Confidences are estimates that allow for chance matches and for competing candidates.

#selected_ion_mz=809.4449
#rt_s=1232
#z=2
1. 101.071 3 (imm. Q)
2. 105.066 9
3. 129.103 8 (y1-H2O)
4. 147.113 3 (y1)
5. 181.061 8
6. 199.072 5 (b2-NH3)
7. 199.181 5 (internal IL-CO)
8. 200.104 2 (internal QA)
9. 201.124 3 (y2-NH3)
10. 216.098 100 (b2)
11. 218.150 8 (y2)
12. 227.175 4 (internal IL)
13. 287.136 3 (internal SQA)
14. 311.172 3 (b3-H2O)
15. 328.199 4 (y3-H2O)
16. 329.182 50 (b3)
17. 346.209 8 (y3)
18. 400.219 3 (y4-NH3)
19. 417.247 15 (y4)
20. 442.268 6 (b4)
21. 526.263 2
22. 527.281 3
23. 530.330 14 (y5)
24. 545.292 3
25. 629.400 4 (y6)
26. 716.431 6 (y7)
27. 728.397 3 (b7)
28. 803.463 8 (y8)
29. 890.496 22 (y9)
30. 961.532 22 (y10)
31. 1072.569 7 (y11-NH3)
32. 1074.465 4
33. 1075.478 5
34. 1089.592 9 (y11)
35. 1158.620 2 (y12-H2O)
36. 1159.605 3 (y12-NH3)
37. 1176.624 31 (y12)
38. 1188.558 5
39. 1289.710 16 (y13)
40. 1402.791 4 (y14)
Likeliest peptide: SQILSQASSSVLAQAK [0.99]
Mods: none
Chemical formula: C68H120N20O25
Monoisotopic mass: 1616.8733 Da
Error: +1.2 ppm
Matched intensity: 91%
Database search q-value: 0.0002
Taxon: Vibrio cholerae
Neutral mass: 1616.875 Da

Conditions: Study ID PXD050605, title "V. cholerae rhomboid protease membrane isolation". The sample is from Vibrio cholerae O1 biovar El Tor str. N16961. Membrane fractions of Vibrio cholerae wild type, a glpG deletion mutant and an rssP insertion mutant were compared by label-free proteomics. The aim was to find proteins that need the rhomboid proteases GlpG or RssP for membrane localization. Sample details: strain: N16961; material: membrane fraction; fraction: gel band 10. Digestion was done with trypsin. Spectra from Orbitrap Fusion Lumos.